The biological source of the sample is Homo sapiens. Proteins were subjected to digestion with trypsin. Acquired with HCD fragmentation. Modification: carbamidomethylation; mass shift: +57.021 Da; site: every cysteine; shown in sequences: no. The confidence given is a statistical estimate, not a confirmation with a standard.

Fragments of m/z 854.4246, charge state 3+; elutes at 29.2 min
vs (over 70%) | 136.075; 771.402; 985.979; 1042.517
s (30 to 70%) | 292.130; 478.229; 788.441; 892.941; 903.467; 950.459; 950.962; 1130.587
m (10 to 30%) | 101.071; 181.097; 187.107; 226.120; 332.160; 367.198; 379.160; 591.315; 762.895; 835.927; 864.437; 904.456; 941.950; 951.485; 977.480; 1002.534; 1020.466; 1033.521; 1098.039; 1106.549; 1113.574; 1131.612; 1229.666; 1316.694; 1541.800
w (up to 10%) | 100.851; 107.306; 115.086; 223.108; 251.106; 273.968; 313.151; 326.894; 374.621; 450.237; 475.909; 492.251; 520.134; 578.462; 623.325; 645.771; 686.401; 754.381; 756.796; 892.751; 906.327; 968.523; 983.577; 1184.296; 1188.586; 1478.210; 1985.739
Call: VSYQLADGGEPQSVQVDGQARTQK
Reliability: almost certain
Alternative assignments: -
Theoretical neutral mass: 2560.2518 Da
Error: +0.1 ppm
Intensity explained: 80%
Bonds covered: 15 of 23
Source protein: Tenascin-X (TNXB, P22105)
Residues: 3788-3811
Fragment assignments: y19²⁺ (985.979) | y14²⁺ (771.402) | y20²⁺ (1042.517) | Imm-Y (136.075) | y18²⁺ isotope (950.962) | YQ internal (292.130) | y10 (1130.587) | y17²⁺ (892.941) | y18²⁺ (950.459) | b4 (478.229) | y7 (788.441) | y8 (903.467) | SYQ internal (379.160) | y14 (1541.800) | y12 (1316.694) | y9 (1002.534) | b3-H2O (332.160) | y21-NH3²⁺ (1098.039) | Imm-Q (101.071) | y21²⁺ (1106.549) | y20-H2O²⁺ (1033.521) | y14-NH3²⁺ (762.895) | PQ internal (226.120) | b5 (591.315) | y11 (1229.666) | b2 (187.107) | y16²⁺ (864.437) | y19-NH3²⁺ (977.480) | y18-NH3²⁺ (941.950) | y10-NH3 (1113.574) | b10 (1020.466) | y15²⁺ (835.927) | PQS internal (313.151) | a4 (450.237)